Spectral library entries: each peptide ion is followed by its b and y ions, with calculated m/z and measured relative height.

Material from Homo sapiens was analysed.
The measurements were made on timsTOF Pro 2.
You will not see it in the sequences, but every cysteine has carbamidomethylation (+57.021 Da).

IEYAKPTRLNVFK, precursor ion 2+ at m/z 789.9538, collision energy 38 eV
243.1339[483] [b2] 294.1812[322] [y2] 406.1973[863] [b3] 477.2344[402] [b4] 507.2926[402] [y4] 605.3293[500] [b5] 620.3766[288] [y5] 702.3821[271] [b6] 776.4777[322] [y6] 959.5309[271] [b8]
974.5782[999] [y8] 1072.6150[161] [b9] 1102.6731[250] [y9] 1173.7102[102] [y10] 1186.6578[51] [b10] 1285.7263[38] [b11] 1336.7736[508] [y11] 1432.7947[169] [b12]

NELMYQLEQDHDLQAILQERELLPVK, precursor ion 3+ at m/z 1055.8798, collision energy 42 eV
343.2340[953] [y3] 456.3181[788] [y4] 488.2173[806] [b4] 651.2807[550] [b5] 779.3392[926] [b6] 1021.4659[760] [b8] 1073.0868[852] [y18++] 1137.6080[760] [y19++] 1149.5245[440] [b9] 1461.7733[999] [y24++]

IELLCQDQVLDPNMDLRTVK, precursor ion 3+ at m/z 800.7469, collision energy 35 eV
243.1339[270] [b2] 356.2180[999] [b3] 469.3021[536] [b4] 503.3300[153] [y4] 537.2922[144] [y9++] 594.8057[463] [y10++] 616.4141[338] [y5] 629.3327[378] [b5] 651.3477[432] [y11++] 757.3913[580] [b6]
764.9113[954] [y13++] 822.4247[526] [y14++] 886.4540[419] [y15++] 966.4693[544] [y16++] 1000.4768[261] [b8] 1023.0114[522] [y17++] 1073.5771[405] [y9] 1079.5533[819] [y18++] 1099.5452[153] [b9] 1144.0747[423] [y19++]
1188.6041[243] [y10] 1301.6882[477] [y11] 1327.6562[234] [b11] 1400.7566[90] [y12]

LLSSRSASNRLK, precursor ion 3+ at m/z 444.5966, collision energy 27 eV
260.1969[235] [y2] 416.2980[413] [y3] 466.2752[48] [y8++] 509.7913[271] [y9++] 530.3409[445] [y4] 536.7965[294] [b10++] 553.3073[470] [y10++] 609.8493[999] [y11++] 617.3729[265] [y5] 688.4100[155] [y6]
775.4421[198] [y7]

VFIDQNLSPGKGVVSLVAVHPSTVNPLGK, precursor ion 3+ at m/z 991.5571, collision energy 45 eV
414.2711[505] [y4] 475.2551[276] [b4] 603.3137[375] [b5] 659.8775[599] [y13++] 717.3566[692] [b6] 759.9355[130] [y15++] 771.4197[567] [b15++] 815.4622[500] [y8] 830.4407[473] [b7] 877.4960[406] [b17++]
912.5149[999] [y9] 917.4727[510] [b8] 962.5488[47] [b19++] 1028.5994[411] [y21++] 1072.1154[578] [y22++] 1148.6422[421] [y11] 1219.6793[297] [y12] 1280.2001[297] [b25++] 1413.7793[349] [b28++] 1518.8639[224] [y15]

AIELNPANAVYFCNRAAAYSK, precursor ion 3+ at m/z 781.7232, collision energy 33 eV
234.1448[176] [y2] 314.1711[408] [b3] 397.2082[143] [y3] 427.2551[172] [b4] 468.2453[172] [y4] 520.7507[168] [y9++] 541.2980[317] [b5] 594.2849[227] [y10++] 638.3508[68] [b6] 675.8166[147] [y11++]
709.3879[175] [b7] 725.3508[123] [y12++] 760.8694[274] [y13++] 817.8908[190] [y14++] 823.4308[20] [b8] 853.4094[192] [y15++] 894.4680[78] [b9] 901.9358[622] [y16++] 902.9436[883] [b16++] 958.9572[999] [y17++]
993.5364[79] [b10] 1015.4993[296] [y18++] 1040.4941[102] [y9] 1080.0205[416] [y19++] 1136.5626[126] [y20++] 1187.5626[94] [y10] 1350.6260[45] [y11] 1449.6943[72] [y12] 1463.6987[123] [b13]

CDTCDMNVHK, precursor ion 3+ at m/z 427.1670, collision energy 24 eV
284.1717[398] [y2] 314.6654[736] [y5++] 372.1789[999] [y6++] 377.1125[476] [b3] 383.2401[439] [y3] 452.1942[310] [y7++] 497.2831[278] [y4] 502.7180[240] [y8++] 560.2315[634] [y9++] 628.3235[583] [y5]
652.1702[240] [b5] 743.3505[106] [y6] 783.2106[365] [b6] 903.3812[134] [y7]

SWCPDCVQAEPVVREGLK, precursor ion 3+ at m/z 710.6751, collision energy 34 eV
260.1969[265] [y2] 274.1186[300] [b2] 434.1493[339] [b3] 449.2794[246] [y8++] 602.3621[206] [y5] 613.3486[195] [y11++] 662.8828[298] [y12++] 701.4304[214] [y6] 742.8981[60] [y13++] 800.4116[360] [y14++]
800.4988[181] [y7] 848.9380[999] [y15++] 897.5516[628] [y8] 905.3281[225] [b7] 928.9533[777] [y16++] 1026.5942[211] [y9] 1097.6313[146] [y10] 1104.4237[106] [b9] 1225.6899[281] [y11] 1233.4663[263] [b10]
1324.7583[246] [y12] 1484.7889[157] [y13]

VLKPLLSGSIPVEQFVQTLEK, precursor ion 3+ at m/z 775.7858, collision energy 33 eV
213.1598[125] [b2] 276.1554[149] [y2] 389.2395[99] [y3] 404.7682[180] [b8++] 432.7449[220] [y7++] 448.2842[397] [b9++] 490.2871[279] [y4] 496.7742[146] [y8++] 504.8262[495] [b10++] 551.3915[120] [b5]
553.3526[398] [b11++] 561.2955[141] [y9++] 610.8297[170] [y10++] 618.3457[524] [y5] 659.3561[999] [y11++] 664.4756[126] [b6] 667.4081[256] [b13++] 715.8981[185] [y12++] 717.4141[450] [y6] 731.4374[245] [b14++]
751.5076[157] [b7] 804.9716[232] [b15++] 808.5291[112] [b8] 854.5058[112] [b16++] 864.4825[172] [y7] 895.5612[141] [b9] 969.0590[175] [b18++] 992.5411[256] [y8] 993.0513[204] [y18++] 1008.6452[871] [b10]
1057.0988[60] [y19++] 1090.1223[144] [b20++] 1113.6409[147] [y20++] 1121.5837[246] [y9] 1204.7664[120] [b12] 1220.6521[130] [y10] 1317.7050[398] [y11] 1333.8090[87] [b13]

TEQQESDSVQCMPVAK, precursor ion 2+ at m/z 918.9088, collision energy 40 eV
218.1499[999] [y2] 414.2711[838] [y4] 487.2147[469] [b4] 545.3116[607] [y5] 616.2573[476] [b5] 703.2893[876] [b6] 705.3422[553] [y6] 818.3163[522] [b7] 833.4008[269] [y7] 905.3483[707] [b8]
932.4692[530] [y8] 1004.4167[822] [b9] 1019.5012[446] [y9] 1132.4753[69] [b10] 1134.5282[69] [y10] 1221.5602[377] [y11] 1292.5060[500] [b11] 1350.6028[92] [y12] 1423.5464[200] [b12]

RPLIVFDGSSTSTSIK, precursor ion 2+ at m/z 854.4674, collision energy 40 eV
260.1969[526] [y2] 480.3293[999] [b4] 723.3883[340] [y7] 726.4661[213] [b6] 810.4203[313] [y8] 841.4930[413] [b7] 867.4418[613] [y9] 1551.8264[573] [y15]

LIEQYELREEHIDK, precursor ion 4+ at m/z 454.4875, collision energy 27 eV
227.1754[302] [b2] 262.1397[450] [y2] 463.7382[635] [y7++] 512.2827[302] [y4] 520.2802[372] [y8++] 584.8015[999] [y9++] 641.3253[43] [y5] 666.3331[854] [y10++] 730.3624[627] [y11++] 770.3679[208] [y6]
794.8837[380] [y12++] 851.4258[172] [y13++] 889.4666[196] [b7] 926.4690[227] [y7] 1039.5531[165] [y8]